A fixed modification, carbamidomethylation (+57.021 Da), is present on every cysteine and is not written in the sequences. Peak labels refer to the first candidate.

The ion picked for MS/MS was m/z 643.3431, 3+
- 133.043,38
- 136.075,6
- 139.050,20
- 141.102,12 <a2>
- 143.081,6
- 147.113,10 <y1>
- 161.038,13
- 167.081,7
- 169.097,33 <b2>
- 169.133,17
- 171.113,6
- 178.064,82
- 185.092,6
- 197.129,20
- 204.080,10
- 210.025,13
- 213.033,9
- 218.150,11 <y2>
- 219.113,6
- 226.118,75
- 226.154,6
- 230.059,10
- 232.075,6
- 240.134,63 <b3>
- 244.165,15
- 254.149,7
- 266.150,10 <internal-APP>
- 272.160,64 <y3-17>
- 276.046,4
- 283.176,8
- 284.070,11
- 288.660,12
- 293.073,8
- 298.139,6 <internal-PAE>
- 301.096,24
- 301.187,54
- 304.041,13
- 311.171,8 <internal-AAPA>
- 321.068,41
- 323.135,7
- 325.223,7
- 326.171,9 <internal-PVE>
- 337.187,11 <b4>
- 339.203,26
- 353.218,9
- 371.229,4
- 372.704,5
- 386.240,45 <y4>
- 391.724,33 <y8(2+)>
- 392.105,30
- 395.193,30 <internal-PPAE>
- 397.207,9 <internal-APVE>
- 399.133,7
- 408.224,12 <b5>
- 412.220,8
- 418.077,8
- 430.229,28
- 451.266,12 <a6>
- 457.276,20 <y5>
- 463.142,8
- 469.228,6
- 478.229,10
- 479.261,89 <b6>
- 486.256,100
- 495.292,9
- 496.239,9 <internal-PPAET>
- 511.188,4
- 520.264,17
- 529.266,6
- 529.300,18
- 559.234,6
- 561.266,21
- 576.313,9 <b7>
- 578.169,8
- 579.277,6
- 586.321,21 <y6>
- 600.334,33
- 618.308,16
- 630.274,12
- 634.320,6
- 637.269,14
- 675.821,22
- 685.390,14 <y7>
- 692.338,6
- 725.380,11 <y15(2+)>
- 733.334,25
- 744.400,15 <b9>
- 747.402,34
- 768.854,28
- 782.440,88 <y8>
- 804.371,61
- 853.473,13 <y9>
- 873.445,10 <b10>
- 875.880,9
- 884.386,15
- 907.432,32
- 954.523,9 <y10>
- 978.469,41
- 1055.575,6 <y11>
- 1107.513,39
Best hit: PAAPAAPPAETTAPVEAPAAK
Reliability: confident
Formula: C86H138N22O28; Intensity explained: 35%; Measured neutral mass: 1927.007 Da; Order taken from the database: P1-A2, P8-A9, P18-A19

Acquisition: This sample is of Porites lobata origin. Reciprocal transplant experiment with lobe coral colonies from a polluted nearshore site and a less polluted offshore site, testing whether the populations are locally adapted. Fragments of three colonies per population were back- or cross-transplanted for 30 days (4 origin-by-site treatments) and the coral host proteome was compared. The sample: material: coral fragment; extract: host S9 post-mitochondrial protein fraction, tryptic digest. The proteins were cleaved with trypsin. Which instrument and fragmentation? Q Exactive and HCD.